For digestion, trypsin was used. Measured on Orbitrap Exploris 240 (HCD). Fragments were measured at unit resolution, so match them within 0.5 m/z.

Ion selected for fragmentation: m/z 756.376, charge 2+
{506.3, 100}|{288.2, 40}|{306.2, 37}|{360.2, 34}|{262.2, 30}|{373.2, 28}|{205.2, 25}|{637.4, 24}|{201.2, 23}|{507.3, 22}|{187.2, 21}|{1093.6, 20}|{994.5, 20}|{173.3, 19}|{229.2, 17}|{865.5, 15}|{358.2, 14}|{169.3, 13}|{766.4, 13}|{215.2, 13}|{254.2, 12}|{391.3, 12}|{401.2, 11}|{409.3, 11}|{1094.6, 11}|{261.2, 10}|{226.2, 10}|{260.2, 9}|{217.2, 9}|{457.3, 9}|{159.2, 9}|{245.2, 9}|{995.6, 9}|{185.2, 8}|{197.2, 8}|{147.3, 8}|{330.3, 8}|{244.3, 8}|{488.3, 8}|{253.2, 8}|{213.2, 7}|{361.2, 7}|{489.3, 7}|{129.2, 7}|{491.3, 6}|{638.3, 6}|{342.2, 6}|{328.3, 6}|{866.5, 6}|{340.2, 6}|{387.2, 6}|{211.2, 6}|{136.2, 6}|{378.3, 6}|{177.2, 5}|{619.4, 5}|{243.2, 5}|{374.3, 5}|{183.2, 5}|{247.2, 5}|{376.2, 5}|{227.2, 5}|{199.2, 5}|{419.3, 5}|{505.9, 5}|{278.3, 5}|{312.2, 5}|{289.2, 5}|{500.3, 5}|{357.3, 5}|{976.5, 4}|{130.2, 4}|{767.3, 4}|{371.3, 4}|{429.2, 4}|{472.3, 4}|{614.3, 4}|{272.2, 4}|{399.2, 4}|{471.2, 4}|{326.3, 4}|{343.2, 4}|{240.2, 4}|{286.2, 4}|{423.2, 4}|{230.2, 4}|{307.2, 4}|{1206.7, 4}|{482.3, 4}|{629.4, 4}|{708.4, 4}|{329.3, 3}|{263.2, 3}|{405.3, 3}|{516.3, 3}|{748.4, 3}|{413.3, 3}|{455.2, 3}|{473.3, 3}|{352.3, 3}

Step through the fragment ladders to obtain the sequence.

The 2+ precursor ion, m/z 756.376, has neutral mass 1510.737 Da.

We read the y series from the C-terminus, starting from water plus a proton (19.018):
y1 147.3: +128.3 = K/Q
y2 262.2: +114.9 = D
y3 409.3: +147.1 = F
y4 506.3: +97.0 = P
y5 637.4: +131.1 = M
y6 766.4: +129.0 = E
y7 865.5: +99.1 = V
y8 994.5: +129.0 = E
y9 1093.6: +99.1 = V
y10 1206.7: +113.1 = L/I
Intact peptide (MH+) less the final y ion: 305.0 = a gap (residues unknown)

b series read N-terminus first; origin at a proton (1.007):
b2 205.2: +204.2 = a gap that may be C + T, or F + G, or G + M(+15.99) (this step gives no order)
b3 306.2: +101.0 = T
b4 419.3: +113.1 = L/I

Combined: [204.2]TLVEVEMPFD(K/Q). These steps give only the mass of each gap. Each L may be isoleucine.

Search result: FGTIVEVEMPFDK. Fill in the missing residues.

204.2 = FG (calculated 204.090)
Peptide mass: 1510.738 Da (calculated).

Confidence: near certain
Peak labels: 147.3 [y1], 262.2 [y2], 409.3 [y3], 506.3 [y4], 637.4 [y5], 766.4 [y6], 865.5 [y7], 994.5 [y8], 1093.6 [y9], 1206.7 [y10], 205.2 [b2], 306.2 [b3], 419.3 [b4], 129.2 [y1-H2O], 244.3 [y2-H2O], 245.2 [y2-NH3], 488.3 [y4-H2O], 748.4 [y6-H2O], 976.5 [y8-H2O], 187.2 [b2-H2O], 288.2 [b3-H2O], 401.2 [b4-H2O], 500.3 [b5-H2O], 629.4 [b6-H2O], 177.2 [a2], 278.3 [a3], 391.3 [a4 or y3-H2O], 507.3 [y4 isotope], 638.3 [y5 isotope], 767.3 [y6 isotope], 866.5 [y7 isotope], 995.6 [y8 isotope], 1094.6 [y9 isotope]